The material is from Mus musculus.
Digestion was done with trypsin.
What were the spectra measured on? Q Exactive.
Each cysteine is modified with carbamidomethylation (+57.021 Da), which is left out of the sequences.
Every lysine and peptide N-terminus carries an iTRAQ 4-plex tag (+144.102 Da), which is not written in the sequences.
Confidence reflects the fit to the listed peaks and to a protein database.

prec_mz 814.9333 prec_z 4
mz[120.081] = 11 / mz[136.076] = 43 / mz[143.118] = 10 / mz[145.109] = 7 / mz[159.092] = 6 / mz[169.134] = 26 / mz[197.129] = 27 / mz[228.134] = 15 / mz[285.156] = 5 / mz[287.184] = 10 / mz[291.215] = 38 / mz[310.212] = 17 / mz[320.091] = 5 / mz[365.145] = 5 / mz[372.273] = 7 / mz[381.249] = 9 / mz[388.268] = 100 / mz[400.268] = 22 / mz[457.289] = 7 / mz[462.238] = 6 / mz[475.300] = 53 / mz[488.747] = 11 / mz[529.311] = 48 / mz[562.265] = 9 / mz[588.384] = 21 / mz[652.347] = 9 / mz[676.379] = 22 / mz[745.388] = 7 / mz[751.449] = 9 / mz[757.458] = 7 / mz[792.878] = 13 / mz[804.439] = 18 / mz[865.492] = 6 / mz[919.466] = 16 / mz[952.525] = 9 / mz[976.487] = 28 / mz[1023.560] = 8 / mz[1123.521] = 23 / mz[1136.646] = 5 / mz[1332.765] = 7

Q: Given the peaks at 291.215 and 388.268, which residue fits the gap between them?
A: Gap: 97.053 | Match: proline (P) | Residue mass: 97.053

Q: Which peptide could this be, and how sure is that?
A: AALEFQDGM[+15.9949]YANLGIGIPVLASNYISPK [confident]

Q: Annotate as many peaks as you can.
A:
291.215 → y1
388.268 → y2
475.300 → y3
588.384 → y4
751.449 → y5
865.492 → y6
952.525 → y7
1023.560 → y8
1136.646 → y9
1332.765 → y11
287.184 → b2
400.268 → b3
529.311 → b4
676.379 → b5
804.439 → b6
919.466 → b7
976.487 → b8
1123.521 → b9
457.289 → y3-18
372.273 → a3
169.134 → int PV-28
197.129 → int PV
228.134 → int NL
285.156 → int NLG
310.212 → int IPV
320.091 → int DGM[+15.9949]
365.145 → int SNY
381.249 → int IGIP
462.238 → int YANL
120.081 → imm(F)
136.076 → imm(Y)
145.109 → tag ion

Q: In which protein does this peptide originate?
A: Succinyl-CoA:3-ketoacid coenzyme A transferase 2A, mitochondrial (Oxct2a, Q9JJN4), residues 307 to 334; the same sequence is also encoded elsewhere (other genes: 1).

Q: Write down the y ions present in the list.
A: y1, y2, y3, y4, y5, y6, y7, y8, y9 and y11.

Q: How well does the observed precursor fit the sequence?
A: Calculation gives m/z 814.9346, hence an error of -1.6 ppm.

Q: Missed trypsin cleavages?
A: Zero missed sites.